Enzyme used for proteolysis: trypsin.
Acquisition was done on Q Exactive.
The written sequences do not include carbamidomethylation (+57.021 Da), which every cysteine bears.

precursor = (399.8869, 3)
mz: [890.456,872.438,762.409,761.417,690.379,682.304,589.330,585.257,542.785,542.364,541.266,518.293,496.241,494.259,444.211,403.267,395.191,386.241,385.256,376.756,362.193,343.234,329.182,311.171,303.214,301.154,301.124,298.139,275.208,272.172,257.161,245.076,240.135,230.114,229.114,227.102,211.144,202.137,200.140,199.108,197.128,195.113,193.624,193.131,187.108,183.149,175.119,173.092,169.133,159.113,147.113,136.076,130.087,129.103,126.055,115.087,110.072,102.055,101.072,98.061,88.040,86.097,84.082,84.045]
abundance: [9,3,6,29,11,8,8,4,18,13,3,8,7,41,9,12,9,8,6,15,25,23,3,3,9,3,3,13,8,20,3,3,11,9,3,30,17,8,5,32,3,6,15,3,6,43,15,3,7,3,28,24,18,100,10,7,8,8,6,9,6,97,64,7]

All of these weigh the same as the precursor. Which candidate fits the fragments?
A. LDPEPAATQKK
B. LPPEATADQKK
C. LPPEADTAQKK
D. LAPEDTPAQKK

The peptide is LPPEATADQKK (B). b and y ion matches: 5 for A, 12 for B, 10 for C and 5 for D.

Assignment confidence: confident, 99%
What each peak is: immonium E-H2O (84.045), immonium K-NH3 (84.082), immonium L/I (86.097), immonium D (88.040), immonium Q (101.072), immonium E (102.055), y1-H2O (129.103), y1-NH3 (130.087), y1 (147.113), internal AT (173.092), a2 (183.149), b2-H2O (193.131), y3-NH3++ (193.624), internal PP (195.113), internal PE-CO (199.108), y3++ (202.137), b2 (211.144), internal PE (227.102), internal QK (257.161), y2 (275.208), internal PEA (298.139), y10+++ (362.193), y3-H2O (385.256), y3-NH3 (386.241), internal PPEA (395.191), y3 (403.267), y9++ (494.259), internal PPEAT (496.241), y4 (518.293), y10++ (542.785), y5 (589.330), y6 (690.379), y7 (761.417), y8 (890.456)